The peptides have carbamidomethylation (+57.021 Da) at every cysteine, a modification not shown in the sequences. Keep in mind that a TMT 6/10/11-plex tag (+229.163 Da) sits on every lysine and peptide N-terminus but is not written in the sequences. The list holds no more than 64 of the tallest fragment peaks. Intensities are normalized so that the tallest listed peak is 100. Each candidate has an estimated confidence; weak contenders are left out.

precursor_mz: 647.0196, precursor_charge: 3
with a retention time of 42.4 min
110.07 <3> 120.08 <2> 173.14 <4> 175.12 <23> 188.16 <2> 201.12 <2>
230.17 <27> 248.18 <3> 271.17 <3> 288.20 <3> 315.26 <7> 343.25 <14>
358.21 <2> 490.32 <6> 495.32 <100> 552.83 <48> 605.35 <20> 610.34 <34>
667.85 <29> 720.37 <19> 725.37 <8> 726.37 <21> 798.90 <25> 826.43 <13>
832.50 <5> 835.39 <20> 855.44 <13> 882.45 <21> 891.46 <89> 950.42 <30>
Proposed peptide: LFDDDDSGKISLR
Probability correct: 99%
PTMs: only the fixed ones | Chemical formula: C79[13C]8H141N19[15N]2O28 | Monoisotopic mass: 1938.0464 Da | Explained intensity: 77% | Bond coverage: 9 of 12 | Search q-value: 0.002 | Protein's organism: Homo sapiens
Interpreted peaks: {"immonium F": 120.08, "y1": 175.12, "int. IS": 201.12, "cleaved tag": 230.17, "y2-NH3": 271.17, "y2": 288.20, "a1": 315.26, "b1": 343.25, "y3-NH3": 358.21, "b2": 490.32, "y7++": 495.32, "y8++": 552.83, "b3": 605.35, "y9++": 610.34, "y10++": 667.85, "b4": 720.37, "y11++": 725.37, "b9++": 726.37, "y12++": 798.90, "b11++": 826.43, "b5": 835.39, "b6": 950.42}

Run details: Sample from Homo sapiens. Conditions of this sample: strain: NCI-H1155; material: cells; health: lung cancer cell line; dose: 1 µM; time: 3 h; extract: IMAC phosphopeptide enrichment; tmt channels: DMSO vehicle, foretinib, cabozantinib (duplicates each). Enzyme used for proteolysis: trypsin. MS used: Q Exactive.